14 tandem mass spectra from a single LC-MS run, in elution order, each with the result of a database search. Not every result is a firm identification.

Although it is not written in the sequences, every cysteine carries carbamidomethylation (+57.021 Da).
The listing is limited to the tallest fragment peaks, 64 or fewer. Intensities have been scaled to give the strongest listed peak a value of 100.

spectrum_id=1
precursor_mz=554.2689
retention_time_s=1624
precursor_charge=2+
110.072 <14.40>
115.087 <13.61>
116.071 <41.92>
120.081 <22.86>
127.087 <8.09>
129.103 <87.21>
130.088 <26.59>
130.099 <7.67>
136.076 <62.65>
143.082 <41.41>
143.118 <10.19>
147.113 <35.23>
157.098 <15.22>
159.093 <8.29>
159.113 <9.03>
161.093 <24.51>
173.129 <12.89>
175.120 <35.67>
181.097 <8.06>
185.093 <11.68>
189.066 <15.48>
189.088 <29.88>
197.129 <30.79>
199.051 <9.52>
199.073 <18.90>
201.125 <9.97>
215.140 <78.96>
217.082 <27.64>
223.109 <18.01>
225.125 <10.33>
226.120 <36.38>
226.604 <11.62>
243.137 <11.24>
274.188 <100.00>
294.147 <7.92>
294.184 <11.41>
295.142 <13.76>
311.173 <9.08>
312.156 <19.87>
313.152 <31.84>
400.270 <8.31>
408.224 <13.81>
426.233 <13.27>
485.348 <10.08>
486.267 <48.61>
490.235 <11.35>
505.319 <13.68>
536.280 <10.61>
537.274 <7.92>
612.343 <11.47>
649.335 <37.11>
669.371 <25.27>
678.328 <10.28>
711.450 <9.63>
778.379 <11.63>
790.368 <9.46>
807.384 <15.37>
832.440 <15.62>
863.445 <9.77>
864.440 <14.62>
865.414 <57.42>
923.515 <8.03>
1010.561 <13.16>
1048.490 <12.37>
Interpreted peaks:
- y1 +R, 175.120
- y2 +V, 274.188
- y4 +PD, 486.267
- y5 +Y, 649.335
- y6 +E, 778.379
- y7 +S, 865.414
- b2 +EL, 243.137
- b2-H2O, 225.125
- b3-H2O, 312.156
- a2, 215.140
- imm(Y), 136.076
Possible sequences:
#1 ELSEYPDVR	95%

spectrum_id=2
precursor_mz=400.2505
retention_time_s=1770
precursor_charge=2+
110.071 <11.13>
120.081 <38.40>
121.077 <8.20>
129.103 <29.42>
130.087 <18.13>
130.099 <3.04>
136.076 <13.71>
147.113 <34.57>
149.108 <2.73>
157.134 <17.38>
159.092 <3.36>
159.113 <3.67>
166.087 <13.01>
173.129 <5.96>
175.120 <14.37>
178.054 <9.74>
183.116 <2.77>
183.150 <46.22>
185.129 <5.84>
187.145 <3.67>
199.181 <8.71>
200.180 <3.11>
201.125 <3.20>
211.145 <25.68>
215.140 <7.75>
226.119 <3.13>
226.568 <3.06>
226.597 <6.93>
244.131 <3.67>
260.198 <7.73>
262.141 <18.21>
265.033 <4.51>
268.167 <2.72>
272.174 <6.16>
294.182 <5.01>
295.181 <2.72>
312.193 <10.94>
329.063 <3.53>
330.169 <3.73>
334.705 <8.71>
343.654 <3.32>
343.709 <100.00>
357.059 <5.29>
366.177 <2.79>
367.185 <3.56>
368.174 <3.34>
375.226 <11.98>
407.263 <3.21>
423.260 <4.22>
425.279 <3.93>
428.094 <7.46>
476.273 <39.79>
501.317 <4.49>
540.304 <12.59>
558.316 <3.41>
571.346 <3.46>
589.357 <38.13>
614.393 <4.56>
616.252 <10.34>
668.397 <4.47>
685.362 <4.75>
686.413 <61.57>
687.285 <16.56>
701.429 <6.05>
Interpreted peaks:
- y1 +K, 147.113
- y2 +D, 262.141
- y3 +L, 375.226
- y4 +T, 476.273
- y5 +L, 589.357
- y5++, 295.181
- y6 +P, 686.413
- y6++, 343.709
- b2 +IP, 211.145
- b4 +LT, 425.279
- y1-H2O, 129.103
- y1-NH3, 130.087
- y2-H2O, 244.131
- y5-H2O, 571.346
- y6-H2O, 668.397
- y6-H2O++, 334.705
- b4-H2O, 407.263
- a2, 183.150
- internal-LT-CO, 187.145
- internal-LT, 215.140
- internal-PLT-H2O, 294.182
- internal-PLT, 312.193
- internal-TLD, 330.169
- internal-PLTLD, 540.304
Possible sequences:
#1 IPLTLDK	95%

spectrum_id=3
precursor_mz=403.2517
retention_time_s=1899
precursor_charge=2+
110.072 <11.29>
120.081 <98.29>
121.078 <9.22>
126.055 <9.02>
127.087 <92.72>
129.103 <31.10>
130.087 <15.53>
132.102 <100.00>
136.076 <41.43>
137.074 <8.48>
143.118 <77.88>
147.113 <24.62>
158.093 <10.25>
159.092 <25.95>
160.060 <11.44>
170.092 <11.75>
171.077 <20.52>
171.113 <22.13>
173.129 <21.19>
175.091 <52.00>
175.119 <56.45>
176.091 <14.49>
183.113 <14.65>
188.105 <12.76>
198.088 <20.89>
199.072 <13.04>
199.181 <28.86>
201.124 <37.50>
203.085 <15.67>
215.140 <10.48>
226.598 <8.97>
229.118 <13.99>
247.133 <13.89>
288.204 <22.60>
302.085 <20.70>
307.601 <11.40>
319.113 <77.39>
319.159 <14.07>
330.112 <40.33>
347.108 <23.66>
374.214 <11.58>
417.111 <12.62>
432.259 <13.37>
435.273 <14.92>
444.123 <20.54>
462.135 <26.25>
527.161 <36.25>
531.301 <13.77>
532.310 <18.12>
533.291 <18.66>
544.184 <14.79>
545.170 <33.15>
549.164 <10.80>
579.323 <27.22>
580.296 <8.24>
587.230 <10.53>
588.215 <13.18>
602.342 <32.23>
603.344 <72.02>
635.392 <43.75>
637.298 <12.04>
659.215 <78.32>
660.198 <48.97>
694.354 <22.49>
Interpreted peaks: -
Possible sequences: none found

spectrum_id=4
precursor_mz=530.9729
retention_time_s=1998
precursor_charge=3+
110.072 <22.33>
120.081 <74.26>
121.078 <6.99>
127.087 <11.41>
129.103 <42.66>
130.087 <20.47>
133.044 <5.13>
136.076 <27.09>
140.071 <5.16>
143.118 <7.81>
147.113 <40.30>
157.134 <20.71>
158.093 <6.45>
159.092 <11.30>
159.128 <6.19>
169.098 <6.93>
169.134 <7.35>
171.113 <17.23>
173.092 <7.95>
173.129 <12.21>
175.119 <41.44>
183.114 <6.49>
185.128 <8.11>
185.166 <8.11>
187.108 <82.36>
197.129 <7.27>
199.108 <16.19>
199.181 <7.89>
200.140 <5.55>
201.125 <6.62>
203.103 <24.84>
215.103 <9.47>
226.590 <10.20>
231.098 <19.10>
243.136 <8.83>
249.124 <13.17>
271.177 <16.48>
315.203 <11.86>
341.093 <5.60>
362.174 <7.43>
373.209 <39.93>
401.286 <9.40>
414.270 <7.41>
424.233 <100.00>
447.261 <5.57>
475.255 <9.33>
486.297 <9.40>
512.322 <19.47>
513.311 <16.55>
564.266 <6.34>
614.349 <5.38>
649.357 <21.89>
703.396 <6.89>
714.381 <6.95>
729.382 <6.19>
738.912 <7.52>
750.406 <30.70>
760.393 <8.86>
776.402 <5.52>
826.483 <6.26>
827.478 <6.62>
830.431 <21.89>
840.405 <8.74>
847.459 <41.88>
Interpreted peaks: -
Possible sequences: no reliable match

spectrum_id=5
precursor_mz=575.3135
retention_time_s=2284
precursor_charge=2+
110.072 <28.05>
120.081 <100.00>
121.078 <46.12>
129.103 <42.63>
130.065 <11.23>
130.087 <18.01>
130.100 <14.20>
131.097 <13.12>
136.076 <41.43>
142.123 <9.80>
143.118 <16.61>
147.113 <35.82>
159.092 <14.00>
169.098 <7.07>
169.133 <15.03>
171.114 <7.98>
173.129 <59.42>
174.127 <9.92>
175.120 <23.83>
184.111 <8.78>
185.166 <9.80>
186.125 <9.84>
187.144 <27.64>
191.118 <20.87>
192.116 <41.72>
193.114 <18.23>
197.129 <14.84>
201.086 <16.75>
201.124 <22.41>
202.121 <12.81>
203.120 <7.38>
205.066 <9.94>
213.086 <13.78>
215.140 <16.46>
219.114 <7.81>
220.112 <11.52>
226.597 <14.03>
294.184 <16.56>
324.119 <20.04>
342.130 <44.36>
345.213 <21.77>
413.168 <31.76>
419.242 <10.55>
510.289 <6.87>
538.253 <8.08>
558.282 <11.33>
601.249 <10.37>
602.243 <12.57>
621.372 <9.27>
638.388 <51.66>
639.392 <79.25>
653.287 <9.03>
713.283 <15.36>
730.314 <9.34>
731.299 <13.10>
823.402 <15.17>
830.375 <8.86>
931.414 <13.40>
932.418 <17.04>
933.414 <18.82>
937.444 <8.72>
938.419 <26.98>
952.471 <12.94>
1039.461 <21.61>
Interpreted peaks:
- y1 +K, 147.113
- y3 +PT, 345.213
- y6 +PPV, 638.388
- b2 +(-17.03)-QT, 213.086
- b3 +E, 342.130
- b4 +A, 413.168
- y1-H2O, 129.103
- y1-NH3, 130.087
- b3-H2O, 324.119
Possible sequences:
#1 (-17.03)-QTEAVPPVPTK	75%

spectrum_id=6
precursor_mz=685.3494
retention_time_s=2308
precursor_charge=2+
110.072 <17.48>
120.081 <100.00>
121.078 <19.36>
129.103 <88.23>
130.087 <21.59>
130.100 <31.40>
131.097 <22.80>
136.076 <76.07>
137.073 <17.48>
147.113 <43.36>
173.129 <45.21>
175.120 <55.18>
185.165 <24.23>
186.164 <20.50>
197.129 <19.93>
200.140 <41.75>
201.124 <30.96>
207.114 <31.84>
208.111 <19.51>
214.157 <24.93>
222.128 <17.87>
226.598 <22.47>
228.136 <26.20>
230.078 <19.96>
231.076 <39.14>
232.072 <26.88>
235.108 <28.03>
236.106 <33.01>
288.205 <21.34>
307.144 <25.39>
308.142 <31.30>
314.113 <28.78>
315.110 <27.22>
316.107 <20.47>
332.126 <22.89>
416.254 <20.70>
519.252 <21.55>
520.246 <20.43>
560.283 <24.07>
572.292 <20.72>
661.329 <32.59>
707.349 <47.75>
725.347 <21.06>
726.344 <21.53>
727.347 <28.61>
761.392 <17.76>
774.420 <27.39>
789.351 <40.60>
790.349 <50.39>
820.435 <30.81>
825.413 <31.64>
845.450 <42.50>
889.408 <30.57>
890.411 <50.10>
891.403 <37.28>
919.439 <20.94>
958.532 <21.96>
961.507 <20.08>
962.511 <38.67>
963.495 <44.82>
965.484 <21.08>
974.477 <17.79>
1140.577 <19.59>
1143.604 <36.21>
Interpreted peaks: -
Possible sequences: unassigned

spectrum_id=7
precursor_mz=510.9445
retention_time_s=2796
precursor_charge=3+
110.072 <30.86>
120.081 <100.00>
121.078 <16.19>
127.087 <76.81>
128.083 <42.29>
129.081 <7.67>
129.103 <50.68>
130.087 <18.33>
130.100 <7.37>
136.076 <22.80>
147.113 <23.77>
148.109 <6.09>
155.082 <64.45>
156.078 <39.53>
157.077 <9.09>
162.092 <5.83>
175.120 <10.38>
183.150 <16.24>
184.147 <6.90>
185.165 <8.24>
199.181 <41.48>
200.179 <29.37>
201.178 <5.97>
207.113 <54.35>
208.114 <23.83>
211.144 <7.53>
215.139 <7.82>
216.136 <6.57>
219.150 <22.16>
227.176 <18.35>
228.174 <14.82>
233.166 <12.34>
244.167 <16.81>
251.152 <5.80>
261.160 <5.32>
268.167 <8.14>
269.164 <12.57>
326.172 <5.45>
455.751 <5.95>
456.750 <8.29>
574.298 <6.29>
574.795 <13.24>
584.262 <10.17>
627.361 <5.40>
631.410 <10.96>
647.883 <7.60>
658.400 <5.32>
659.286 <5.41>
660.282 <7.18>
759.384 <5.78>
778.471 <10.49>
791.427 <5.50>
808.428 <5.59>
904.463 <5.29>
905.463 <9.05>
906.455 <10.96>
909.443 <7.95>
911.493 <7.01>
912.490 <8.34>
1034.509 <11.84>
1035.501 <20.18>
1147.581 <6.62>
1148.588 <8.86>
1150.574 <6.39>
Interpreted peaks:
- y1 +K, 147.113
- y2 +P, 244.167
- b7, 905.463
- b8 +E, 1034.509
- y1-H2O, 129.103
- y1-NH3, 130.087
- b2-H2O++, 120.081
- imm(Y), 136.076
Possible sequences:
#1 KQRYVDDEPRPK	25%
#2 VAPGYFRNHLMPK with an M+1 precursor	15%
The fragments do not clearly separate these candidates.

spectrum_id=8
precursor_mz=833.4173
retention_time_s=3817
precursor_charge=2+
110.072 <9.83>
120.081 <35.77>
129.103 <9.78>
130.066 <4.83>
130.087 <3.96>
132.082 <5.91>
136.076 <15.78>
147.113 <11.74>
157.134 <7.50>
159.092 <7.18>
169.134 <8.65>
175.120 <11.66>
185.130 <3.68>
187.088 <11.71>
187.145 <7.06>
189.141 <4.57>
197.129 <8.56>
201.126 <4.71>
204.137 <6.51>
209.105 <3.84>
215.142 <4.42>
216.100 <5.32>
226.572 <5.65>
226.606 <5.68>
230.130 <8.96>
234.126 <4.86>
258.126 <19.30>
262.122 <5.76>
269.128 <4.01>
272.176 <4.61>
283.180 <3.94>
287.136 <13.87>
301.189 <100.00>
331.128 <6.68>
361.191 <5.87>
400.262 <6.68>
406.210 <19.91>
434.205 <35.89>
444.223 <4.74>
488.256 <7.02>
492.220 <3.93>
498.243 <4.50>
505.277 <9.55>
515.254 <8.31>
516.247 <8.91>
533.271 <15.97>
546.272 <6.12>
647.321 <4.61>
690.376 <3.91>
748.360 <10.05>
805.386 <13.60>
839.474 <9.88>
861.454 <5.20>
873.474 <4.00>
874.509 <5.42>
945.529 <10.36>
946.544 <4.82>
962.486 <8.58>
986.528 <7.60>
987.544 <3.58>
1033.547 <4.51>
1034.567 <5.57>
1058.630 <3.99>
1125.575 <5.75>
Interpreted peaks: -
Possible sequences: no peptide assigned

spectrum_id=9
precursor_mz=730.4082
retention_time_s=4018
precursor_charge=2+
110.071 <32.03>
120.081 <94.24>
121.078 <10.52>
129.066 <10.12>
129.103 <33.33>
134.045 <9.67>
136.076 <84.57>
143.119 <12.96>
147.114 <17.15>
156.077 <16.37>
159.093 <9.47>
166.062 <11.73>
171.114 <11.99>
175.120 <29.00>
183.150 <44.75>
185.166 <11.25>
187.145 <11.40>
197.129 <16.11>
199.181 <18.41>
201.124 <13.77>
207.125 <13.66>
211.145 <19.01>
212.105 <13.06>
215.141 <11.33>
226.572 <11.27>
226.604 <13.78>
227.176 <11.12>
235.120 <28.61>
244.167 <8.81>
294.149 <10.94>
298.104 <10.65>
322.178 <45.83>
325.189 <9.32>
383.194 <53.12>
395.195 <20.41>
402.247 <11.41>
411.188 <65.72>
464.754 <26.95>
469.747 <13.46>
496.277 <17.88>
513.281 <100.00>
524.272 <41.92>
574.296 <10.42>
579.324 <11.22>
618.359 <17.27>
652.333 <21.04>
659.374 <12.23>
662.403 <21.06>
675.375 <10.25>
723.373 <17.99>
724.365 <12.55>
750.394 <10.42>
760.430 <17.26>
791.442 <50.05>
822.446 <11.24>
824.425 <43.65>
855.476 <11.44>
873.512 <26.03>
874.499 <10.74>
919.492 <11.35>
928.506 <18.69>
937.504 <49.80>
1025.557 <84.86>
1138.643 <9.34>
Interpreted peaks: -
Possible sequences: no reliable match

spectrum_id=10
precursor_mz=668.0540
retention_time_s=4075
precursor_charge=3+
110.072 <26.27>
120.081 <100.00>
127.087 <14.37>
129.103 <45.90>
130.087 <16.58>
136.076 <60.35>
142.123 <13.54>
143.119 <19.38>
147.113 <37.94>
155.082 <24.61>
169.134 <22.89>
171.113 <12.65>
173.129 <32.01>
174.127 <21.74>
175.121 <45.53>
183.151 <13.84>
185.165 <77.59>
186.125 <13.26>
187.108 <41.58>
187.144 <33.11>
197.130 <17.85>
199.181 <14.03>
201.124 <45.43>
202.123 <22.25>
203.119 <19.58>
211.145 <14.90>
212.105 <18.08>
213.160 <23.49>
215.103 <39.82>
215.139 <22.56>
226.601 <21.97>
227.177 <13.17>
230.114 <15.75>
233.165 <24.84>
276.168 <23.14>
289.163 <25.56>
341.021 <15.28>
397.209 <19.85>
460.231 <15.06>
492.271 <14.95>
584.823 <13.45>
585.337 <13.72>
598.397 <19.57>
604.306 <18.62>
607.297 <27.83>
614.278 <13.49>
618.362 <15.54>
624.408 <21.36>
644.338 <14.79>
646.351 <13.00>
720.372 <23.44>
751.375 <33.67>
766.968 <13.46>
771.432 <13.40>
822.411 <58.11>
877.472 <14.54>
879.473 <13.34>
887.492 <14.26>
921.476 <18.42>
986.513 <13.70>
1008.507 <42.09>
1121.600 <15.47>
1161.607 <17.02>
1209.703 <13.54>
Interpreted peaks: -
Possible sequences: unassigned
Several fragments fit a peptide of similar m/z: DVLSVAFSLDNR, charge 2, m/z 668.35; its peaks: y1 175.121, b2 215.103, y2 289.163, y5 604.306, y6 751.375, y7 822.411, y8 921.476, y9 1008.507, y10 1121.600

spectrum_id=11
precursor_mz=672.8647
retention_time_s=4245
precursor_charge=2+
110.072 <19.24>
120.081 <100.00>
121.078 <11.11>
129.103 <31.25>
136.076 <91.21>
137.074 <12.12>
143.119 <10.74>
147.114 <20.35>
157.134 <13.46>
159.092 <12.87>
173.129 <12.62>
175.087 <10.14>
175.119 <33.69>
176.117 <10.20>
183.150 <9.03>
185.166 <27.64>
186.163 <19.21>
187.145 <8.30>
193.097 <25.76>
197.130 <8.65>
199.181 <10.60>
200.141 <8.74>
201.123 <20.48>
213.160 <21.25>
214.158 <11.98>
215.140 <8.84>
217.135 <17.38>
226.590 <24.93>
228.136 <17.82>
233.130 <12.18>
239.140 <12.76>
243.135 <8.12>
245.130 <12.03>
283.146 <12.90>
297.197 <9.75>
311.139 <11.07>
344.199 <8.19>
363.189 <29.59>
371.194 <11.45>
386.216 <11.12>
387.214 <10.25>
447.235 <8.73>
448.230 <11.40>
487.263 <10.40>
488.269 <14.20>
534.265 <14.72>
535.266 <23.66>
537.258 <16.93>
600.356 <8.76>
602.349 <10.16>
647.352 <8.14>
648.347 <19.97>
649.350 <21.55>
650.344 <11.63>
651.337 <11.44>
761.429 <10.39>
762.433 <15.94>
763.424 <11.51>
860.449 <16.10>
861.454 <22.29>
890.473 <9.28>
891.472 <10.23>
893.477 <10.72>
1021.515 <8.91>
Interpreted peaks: -
Possible sequences: no peptide assigned

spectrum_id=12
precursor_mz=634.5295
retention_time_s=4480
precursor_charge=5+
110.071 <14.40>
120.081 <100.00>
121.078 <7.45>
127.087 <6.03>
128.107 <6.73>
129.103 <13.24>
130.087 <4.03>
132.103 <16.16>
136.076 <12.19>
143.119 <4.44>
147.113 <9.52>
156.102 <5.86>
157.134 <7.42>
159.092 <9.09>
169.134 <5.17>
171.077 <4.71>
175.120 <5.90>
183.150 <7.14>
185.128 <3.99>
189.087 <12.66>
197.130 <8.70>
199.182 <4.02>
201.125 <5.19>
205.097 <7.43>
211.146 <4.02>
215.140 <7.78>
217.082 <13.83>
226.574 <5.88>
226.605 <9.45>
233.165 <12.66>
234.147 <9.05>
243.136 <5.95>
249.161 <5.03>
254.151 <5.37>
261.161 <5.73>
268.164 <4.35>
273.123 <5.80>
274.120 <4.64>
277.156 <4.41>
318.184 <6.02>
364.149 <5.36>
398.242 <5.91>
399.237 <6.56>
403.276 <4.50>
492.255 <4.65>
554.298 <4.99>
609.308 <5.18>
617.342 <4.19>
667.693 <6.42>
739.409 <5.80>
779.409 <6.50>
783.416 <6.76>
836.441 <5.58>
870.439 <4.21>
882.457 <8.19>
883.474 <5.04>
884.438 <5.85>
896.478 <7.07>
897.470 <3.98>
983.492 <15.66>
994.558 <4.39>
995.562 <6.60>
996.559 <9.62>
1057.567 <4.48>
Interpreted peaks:
- y1 +K, 147.113
- y2 +S, 234.147
- y8, 896.478
- y18+++, 667.693
- y19++ +L, 1057.567
- b2 +SE, 217.082
- b3 +F, 364.149
- y1-H2O, 129.103
- y1-NH3, 130.087
- a2, 189.087
- imm(H), 110.071
- imm(F), 120.081
- imm(Y), 136.076
Possible sequences:
#1 SEFLAGDSFTLADLHHLPAIHYLLGTDSK	80%

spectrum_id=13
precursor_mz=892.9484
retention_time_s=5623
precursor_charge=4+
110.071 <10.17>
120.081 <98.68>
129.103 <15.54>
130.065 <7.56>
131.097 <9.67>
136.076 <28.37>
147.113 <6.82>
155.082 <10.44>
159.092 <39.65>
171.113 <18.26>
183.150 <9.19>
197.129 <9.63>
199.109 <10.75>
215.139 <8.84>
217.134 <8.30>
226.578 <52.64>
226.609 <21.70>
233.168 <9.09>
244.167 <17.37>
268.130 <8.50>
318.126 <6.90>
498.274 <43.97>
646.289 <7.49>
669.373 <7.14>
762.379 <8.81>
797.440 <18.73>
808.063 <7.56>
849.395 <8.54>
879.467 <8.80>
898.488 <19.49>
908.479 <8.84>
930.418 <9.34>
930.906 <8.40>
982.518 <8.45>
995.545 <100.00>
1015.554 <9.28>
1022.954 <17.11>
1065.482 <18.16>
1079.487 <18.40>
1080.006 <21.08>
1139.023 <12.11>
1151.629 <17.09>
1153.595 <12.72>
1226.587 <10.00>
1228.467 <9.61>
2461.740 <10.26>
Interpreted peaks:
- y1 +K, 147.113
- y7, 797.440
- y8 +T, 898.488
- y9 +P, 995.545
- y9++, 498.274
- y11 +GV, 1151.629
- b9, 1228.467
- b16++, 1022.954
- b17++ +L, 1079.487
- y1-H2O, 129.103
- internal-GL, 171.113
- internal-VP, 197.129
- internal-PT, 199.109
- imm(H), 110.071
- imm(F), 120.081
- imm(Y), 136.076
- imm(W), 159.092
Possible sequences:
#1 MFFEEHEDYKFNGLAWLFLGVPTSSSLLYK	90%

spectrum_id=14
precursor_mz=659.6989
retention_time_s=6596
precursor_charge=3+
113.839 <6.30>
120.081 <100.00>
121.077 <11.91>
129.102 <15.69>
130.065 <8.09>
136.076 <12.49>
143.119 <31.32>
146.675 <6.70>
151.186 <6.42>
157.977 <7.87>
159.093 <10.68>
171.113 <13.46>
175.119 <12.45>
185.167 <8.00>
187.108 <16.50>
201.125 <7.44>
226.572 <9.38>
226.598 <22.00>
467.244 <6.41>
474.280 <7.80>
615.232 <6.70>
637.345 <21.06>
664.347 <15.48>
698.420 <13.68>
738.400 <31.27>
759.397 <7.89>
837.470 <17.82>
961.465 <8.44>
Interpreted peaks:
- y1 +R, 175.119
- y3 +LW, 474.280
- y4 +Y, 637.345
- y5 +T, 738.400
- y6 +V, 837.470
- b2 +GL, 171.113
- a2, 143.119
- imm(Y), 136.076
- imm(W), 159.093
Possible sequences:
#1 GLEGVELLDTLVTYLWR	90%

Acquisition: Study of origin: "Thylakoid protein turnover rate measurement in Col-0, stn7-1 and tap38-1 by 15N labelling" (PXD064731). Species of origin: Arabidopsis thaliana. Sample details: strain: Col-0; genotype: wild type; treatment: 15N metabolic labelling. Proteins were proteolysed with trypsin. Peptides were fragmented with HCD and the spectra were recorded on Orbitrap Exploris 240.